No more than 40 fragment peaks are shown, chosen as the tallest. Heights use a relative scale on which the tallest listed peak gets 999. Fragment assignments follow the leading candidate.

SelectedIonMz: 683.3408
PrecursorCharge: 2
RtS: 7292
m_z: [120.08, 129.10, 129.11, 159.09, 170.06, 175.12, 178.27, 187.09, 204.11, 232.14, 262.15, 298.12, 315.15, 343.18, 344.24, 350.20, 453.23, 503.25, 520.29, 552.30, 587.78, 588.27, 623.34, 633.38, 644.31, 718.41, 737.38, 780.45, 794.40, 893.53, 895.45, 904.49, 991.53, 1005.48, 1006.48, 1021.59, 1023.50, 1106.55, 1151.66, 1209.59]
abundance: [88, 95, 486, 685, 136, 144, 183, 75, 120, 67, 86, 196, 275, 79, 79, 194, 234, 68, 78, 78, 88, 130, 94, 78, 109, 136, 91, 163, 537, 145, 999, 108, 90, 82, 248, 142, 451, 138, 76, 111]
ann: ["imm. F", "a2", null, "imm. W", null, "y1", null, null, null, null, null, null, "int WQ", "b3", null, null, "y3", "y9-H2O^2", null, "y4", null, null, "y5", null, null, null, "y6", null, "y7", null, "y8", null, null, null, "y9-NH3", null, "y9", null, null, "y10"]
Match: GVWQTGNAVFMR
Estimated confidence: 0.99
Not ruled out: nothing close
Mods: none
Monoisotopic mass: 1364.6659 Da
Matched intensity: 57%
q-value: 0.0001
Neutral mass: 1364.667 Da
Looks chimeric with: FNDSWTVETLR, charge 2, m/z 684.33; its peaks: y6 718.41, y7 904.49, y8 991.53, y9 1106.55

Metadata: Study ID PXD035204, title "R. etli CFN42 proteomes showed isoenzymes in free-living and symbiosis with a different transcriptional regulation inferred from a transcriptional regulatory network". The sample originates from Rhizobium etli CFN 42. Conditions of this sample: strain: CFN42; material: free-living cells; setting: free-living culture; time: 6 h growth; medium: minimal medium with ammonium chloride and succinate. The digesting enzyme was trypsin. Note that the data were acquired on LTQ with HCD fragmentation.